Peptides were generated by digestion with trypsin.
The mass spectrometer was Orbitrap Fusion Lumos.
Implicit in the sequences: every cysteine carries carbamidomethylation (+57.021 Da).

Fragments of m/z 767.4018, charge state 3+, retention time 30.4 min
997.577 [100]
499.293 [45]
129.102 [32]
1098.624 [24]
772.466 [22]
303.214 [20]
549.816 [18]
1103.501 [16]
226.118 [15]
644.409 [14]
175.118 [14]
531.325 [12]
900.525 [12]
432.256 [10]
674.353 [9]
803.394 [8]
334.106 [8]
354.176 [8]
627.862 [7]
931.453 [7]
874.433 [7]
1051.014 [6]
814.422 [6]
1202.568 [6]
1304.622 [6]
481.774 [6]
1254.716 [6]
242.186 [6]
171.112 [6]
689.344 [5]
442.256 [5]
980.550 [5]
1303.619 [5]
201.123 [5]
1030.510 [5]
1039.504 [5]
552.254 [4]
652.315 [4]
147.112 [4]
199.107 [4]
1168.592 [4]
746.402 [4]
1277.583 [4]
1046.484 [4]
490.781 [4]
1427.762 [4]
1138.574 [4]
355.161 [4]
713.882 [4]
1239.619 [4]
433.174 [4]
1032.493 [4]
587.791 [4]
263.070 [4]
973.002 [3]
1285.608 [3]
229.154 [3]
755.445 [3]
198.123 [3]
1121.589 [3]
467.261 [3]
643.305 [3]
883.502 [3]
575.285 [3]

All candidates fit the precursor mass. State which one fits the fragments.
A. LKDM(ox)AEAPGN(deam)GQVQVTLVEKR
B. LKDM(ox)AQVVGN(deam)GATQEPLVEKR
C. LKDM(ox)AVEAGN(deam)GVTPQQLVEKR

Answer: C
How many b and y ions does each candidate match? 7 for A, 7 for B and 26 for C.

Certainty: secure, 98%
Peak assignments: y1+ at 175.118; y2+ at 303.214; y3+ at 432.256; y4+ at 531.325; y5+ at 644.409; y6+ at 772.466; y7+ at 900.525; y8+ at 997.577; y8++ at 499.293; y9+ at 1098.624; y9++ at 549.816; y11+ at 1254.716; y11++ at 627.862; y13++ at 713.882; b2+ at 242.186; b5+ at 575.285; b6+ at 674.353; b7+ at 803.394; b8+ at 874.433; b9+ at 931.453; b10+ at 1046.484; b11+ at 1103.501; b11++ at 552.254; b12+ at 1202.568; b13+ at 1303.619; b13++ at 652.315; y6-NH3+ at 755.445; y7-NH3+ at 883.502; y7-NH3++ at 442.256; y8-NH3+ at 980.550; y8-NH3++ at 490.781; b11-CH4SO+ at 1039.504; b12-CH4SO+ at 1138.574; b13-CH4SO+ at 1239.619; b13-H2O+ at 1285.608; b13-H2O++ at 643.305; int. AV at 171.112; int. PQ-CO at 198.123; int. TP at 199.107; int. VT at 201.123; int. PQ at 226.118; int. DM(ox) at 263.070; int. DM(ox)A at 334.106; int. PQQ at 354.176; int. DM(ox)AV at 433.174; int. PQQL at 467.261; b13+ iso1 at 1304.622